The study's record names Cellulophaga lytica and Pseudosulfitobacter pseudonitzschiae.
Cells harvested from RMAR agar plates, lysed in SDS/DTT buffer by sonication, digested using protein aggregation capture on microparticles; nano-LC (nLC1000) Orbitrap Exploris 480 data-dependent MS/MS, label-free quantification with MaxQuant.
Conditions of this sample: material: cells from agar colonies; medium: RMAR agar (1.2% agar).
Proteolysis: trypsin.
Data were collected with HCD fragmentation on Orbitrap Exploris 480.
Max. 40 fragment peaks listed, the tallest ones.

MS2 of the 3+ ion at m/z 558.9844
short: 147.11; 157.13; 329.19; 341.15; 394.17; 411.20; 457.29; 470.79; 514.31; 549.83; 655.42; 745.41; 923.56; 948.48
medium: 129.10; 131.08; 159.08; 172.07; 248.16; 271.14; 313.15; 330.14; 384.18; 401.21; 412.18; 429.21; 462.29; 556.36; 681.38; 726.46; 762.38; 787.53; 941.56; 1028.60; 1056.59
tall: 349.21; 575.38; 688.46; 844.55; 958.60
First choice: GKGAPEYFVAVVKPGR, probability 90%
Chemical formula: C78H123N21O20
Theoretical neutral mass: 1673.9253 Da
Explained intensity: 8%
Bonds covered: 7 of 15
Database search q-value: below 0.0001
Protein match: Large ribosomal subunit protein uL16 (rplP, F0REZ9)
Location: 86-101
Protein's organism: Cellulophaga lytica
Stretches of unproven order: G1-K2, G3-A4, P5-V9, P14-R16
Peak labels: {"y7": 726.46, "y12^2": 681.38, "y5": 556.36, "y6": 655.42, "y3": 329.19, "y14^2": 745.41, "y4": 457.29}
Likely interfering peptide: ASNGVILITTK [z=2] - y1 147.11, b2 159.08, y2 248.16, b4 330.14, y3 349.21, b5 429.21, y4 462.29, y5 575.38, y6 688.46, y7 787.53, y8 844.55, y9 958.60